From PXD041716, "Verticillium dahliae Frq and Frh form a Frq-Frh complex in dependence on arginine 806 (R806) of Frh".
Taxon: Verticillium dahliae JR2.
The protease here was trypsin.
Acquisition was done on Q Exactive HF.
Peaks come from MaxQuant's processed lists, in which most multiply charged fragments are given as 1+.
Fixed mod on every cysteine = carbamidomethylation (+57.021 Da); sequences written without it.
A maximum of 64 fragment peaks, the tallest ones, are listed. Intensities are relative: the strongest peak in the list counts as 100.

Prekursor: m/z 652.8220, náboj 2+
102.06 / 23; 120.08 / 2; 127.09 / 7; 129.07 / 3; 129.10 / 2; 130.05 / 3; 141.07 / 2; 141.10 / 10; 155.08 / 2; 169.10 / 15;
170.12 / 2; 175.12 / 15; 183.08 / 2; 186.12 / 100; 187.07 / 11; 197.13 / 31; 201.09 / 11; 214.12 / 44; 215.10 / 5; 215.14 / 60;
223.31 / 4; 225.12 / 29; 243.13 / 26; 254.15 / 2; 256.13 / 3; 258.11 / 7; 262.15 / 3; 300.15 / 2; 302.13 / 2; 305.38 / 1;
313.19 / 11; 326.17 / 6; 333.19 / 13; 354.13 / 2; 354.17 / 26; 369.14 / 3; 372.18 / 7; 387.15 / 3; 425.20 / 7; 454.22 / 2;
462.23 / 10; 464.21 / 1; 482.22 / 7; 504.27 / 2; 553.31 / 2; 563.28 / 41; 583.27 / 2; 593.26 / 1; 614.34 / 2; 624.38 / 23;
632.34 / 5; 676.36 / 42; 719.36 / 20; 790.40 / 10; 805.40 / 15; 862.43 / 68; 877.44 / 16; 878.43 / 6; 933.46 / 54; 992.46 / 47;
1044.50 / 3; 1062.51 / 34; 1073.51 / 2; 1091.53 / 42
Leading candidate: ELEAGEITEASR
Certainty: secure, 99%
Calculated monoisotopic mass: 1303.6256 Da | Share of listed intensity explained: 54% | Bond coverage: 10 of 11 | From protein: MGS-like domain-containing protein (BJF96_g4752, A0A2J8CVR0) | Protein positions: 157-168 | Protein's organism: Verticillium dahliae
Ion assignments: 102.06 a1, 129.07 int. AG, 175.12 y1, 183.08 int. EA-H2O, 187.07 int. GE, 201.09 int. EA, 215.14 a2, 225.12 b2-H2O, 243.13 b2, 258.11 int. EAG, 262.15 y2, 333.19 y3, 354.17 b3-H2O, 372.18 b3, 387.15 int. EAGE, 425.20 b4-H2O, 462.23 y4, 482.22 b5-H2O, 563.28 y5, 676.36 y6, 805.40 y7, 862.43 y8, 933.46 y9, 1044.50 y10-H2O, 1062.51 y10